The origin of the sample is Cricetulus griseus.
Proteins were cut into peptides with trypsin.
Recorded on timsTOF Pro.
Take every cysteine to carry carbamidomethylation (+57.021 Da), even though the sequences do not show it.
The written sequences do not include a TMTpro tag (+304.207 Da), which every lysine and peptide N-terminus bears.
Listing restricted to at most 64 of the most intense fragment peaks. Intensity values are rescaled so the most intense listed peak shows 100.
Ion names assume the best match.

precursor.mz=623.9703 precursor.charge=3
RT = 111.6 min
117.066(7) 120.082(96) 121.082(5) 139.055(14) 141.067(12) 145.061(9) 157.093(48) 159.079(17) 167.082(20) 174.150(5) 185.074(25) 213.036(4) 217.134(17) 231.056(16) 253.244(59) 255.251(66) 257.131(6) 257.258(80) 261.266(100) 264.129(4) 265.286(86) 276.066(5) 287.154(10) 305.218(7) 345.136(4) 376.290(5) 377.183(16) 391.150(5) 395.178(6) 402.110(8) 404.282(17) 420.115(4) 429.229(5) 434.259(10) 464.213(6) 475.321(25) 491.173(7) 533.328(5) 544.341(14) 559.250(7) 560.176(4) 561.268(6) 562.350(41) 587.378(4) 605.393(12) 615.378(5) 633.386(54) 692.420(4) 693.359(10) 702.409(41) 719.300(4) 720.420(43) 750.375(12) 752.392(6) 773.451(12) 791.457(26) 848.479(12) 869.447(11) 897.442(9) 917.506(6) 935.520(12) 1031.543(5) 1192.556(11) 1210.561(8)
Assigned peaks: 377.183 = y3 +PFN, 464.213 = y4 +S, 561.268 = y5 +P, 404.282 = b1 +V, 475.321 = b2 +A, 562.350 = b3 +S, 633.386 = b4 +A, 720.420 = b5 +S, 791.457 = b6 +A, 848.479 = b7 +G, 935.520 = b8 +S, 1210.561 = b10 +CD, 544.341 = b3-H2O, 615.378 = b4-H2O, 702.409 = b5-H2O, 773.451 = b6-H2O, 917.506 = b8-H2O, 1192.556 = b10-H2O, 376.290 = a1, 605.393 = a4, 692.420 = a5, 420.115 = internal GSCD, 120.082 = Imm-F
Possible identities:
1. VASASAGSCDVPSPFN (prob. 99%)
Modified residues: only the fixed ones; Elemental formula: C73[13C]7H125N19[15N]2O28S; Backbone bonds with an ion: 12 of 15; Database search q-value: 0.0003; Precursor neutral mass: 1868.889 Da; Peptide ends: one end was not made by the enzyme; Stretches of unproven order: C9-D10, P14-N16